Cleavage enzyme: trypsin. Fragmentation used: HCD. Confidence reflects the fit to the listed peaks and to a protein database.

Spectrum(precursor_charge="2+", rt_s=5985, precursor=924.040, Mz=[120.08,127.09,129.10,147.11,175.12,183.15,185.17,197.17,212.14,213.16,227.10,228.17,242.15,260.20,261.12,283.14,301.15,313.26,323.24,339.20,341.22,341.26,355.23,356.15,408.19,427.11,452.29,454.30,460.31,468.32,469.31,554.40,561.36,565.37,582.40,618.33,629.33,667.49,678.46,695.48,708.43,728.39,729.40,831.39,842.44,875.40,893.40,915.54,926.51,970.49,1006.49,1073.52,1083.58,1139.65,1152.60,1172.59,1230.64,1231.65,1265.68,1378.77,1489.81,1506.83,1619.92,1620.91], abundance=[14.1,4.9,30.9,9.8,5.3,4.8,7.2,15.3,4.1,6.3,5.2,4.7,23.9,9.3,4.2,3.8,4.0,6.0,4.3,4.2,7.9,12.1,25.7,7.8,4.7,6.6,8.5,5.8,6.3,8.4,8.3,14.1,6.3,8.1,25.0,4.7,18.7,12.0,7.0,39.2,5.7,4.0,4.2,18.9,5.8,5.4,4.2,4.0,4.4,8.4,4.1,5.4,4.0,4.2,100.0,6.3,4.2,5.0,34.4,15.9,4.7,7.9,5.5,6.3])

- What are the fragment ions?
  y10 (1152.60), b6 (695.48), y11 (1265.68), y1-H2O (129.10), internal LQI (355.23), b5 (582.40), internal LQ (242.15), y12 (1378.77), F immonium (120.08), a5 (554.40), b3 (341.26), a6 (667.49), y1 (147.11), y2 (260.20), b4-NH3 (452.29), internal LQII (468.32), b4 (469.31), b5-NH3 (565.37), y13 (1506.83), internal VLQ (341.22), internal VL-CO (185.17), b6-NH3 (678.46), y4 (460.31), y5 (561.36), y14 isotope (1620.91), internal VL (213.16), a3 (313.26), internal VLQI (454.30), y6 (708.43), y14 (1619.92), internal PE (227.10), y13-NH3 (1489.81), b2 (228.17), y8 (926.51), b3-H2O (323.24), b10 (1139.65)

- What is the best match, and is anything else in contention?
  KVLQIIPESMFTSLLK [very high]

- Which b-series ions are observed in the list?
  b2, b3, b4, b5, b6 and b10.

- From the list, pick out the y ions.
  y1, y2, y4, y5, y6, y8, y10, y11, y12, y13 and y14.